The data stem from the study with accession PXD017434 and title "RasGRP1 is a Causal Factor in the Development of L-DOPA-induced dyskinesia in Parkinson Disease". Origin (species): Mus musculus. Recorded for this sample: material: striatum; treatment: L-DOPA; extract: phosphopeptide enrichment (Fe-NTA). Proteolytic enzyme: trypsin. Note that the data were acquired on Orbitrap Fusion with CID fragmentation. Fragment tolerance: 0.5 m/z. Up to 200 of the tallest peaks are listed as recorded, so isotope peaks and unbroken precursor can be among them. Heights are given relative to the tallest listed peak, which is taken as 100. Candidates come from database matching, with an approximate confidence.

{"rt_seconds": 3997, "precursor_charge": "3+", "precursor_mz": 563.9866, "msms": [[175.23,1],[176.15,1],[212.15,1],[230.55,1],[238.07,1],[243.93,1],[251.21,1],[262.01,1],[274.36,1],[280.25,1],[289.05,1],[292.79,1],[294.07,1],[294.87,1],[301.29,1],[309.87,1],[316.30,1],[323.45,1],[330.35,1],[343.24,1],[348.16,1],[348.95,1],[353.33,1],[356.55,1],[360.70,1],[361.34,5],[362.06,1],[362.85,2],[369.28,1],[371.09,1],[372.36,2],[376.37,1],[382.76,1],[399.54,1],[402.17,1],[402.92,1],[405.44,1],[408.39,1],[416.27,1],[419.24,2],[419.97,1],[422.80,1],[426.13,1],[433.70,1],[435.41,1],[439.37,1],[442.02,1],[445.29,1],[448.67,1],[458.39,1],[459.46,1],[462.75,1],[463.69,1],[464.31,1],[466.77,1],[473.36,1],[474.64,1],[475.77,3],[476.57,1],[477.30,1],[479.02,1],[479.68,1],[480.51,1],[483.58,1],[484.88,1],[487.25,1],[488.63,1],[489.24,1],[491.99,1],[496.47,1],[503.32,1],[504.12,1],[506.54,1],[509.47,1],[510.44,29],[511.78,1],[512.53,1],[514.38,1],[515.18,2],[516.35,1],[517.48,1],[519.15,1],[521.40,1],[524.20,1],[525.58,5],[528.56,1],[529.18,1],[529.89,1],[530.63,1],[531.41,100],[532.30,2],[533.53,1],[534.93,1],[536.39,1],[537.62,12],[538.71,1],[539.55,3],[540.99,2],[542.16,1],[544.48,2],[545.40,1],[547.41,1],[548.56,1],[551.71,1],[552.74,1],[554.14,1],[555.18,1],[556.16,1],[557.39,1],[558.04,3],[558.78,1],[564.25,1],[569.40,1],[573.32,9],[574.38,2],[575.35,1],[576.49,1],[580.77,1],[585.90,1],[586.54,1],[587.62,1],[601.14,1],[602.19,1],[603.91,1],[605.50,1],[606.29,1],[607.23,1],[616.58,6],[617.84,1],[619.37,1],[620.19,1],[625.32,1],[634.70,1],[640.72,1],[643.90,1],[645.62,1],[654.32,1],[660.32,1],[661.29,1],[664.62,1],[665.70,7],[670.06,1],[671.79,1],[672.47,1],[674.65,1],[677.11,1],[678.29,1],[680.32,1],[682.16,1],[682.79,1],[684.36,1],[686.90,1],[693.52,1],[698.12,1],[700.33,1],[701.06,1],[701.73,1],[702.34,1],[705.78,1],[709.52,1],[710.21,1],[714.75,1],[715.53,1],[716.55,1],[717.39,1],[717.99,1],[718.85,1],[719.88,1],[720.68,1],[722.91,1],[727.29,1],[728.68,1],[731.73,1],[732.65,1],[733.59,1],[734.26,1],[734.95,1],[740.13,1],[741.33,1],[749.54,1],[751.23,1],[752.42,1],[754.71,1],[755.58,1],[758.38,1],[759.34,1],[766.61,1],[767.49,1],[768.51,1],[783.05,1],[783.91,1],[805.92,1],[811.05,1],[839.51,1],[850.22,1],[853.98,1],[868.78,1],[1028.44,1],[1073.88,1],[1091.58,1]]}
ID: [TMT6plex]-K[TMT6plex]HLLS[Phospho]PDVSR (0.99)
Molecular formula: C66[13C]8H127N18[15N]2O22P; Theoretical neutral mass: 1688.9381 Da; Precursor error: -0.0 ppm; Explained intensity: 58%; Cleavages seen: 2 of 9; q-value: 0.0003; From protein: Voltage-dependent R-type calcium channel subunit alpha-1E (Cacna1e, Q61290); Taxon: Mus musculus
Peak identities: y3 (361.34) | b5-98^2+ (510.44) | parent-98^3+ (531.41) | parent-18^3+ (558.04) | y5 (573.32) | y5 isotope (574.38) | b7-98^2+ (616.58)